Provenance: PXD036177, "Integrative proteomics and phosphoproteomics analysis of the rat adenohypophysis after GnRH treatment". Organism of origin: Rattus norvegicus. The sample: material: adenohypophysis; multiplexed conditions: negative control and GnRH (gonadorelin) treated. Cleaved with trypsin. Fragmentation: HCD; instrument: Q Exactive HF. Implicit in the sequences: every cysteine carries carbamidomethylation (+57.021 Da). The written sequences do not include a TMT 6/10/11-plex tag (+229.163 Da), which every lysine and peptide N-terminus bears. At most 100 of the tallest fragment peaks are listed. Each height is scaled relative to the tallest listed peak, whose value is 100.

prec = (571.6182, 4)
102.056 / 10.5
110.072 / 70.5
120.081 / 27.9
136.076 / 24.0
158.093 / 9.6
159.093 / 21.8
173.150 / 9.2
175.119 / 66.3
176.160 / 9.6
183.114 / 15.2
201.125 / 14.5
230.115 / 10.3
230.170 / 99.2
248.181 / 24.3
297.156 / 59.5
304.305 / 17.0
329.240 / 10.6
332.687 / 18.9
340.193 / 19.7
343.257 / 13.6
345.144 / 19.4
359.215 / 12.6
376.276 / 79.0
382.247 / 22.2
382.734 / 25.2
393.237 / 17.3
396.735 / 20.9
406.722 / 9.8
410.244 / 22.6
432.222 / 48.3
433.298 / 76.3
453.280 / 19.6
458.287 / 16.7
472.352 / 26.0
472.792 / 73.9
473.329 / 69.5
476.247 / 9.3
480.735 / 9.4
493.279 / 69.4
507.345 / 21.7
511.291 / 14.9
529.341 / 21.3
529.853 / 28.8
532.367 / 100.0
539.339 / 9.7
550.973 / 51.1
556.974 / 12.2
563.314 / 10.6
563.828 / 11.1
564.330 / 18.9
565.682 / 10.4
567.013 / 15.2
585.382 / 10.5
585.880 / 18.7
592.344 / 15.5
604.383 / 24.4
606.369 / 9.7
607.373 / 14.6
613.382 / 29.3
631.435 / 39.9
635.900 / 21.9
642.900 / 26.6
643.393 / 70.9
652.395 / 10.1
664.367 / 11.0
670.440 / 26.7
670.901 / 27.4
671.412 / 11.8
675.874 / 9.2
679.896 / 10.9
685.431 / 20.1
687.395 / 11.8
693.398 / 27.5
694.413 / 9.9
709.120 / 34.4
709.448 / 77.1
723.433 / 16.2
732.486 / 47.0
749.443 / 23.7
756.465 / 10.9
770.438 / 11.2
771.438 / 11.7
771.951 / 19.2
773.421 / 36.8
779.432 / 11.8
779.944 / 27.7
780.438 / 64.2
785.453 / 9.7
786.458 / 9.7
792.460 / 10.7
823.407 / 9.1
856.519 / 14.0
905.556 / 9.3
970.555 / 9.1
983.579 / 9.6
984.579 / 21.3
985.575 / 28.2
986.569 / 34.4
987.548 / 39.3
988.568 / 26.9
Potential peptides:
* LAIKEPDDKIPK, probability 0.90
Calculated mass: 2282.4385 Da | Precursor error: +2.3 ppm | Intensity explained: 16% | Taxon: Rattus norvegicus | Neutral mass: 2282.444 Da
Peak assignments: 230.170 = cleaved tag | 376.276 = y1 | 473.329 = y2 | 613.382 = b7(2+) | 529.853 = y5(2+) | 670.901 = b8(2+) | 604.383 = b10(3+) | 635.900 = y7(2+) | 507.345 = b5(2+) | 343.257 = b1 | 102.056 = immonium E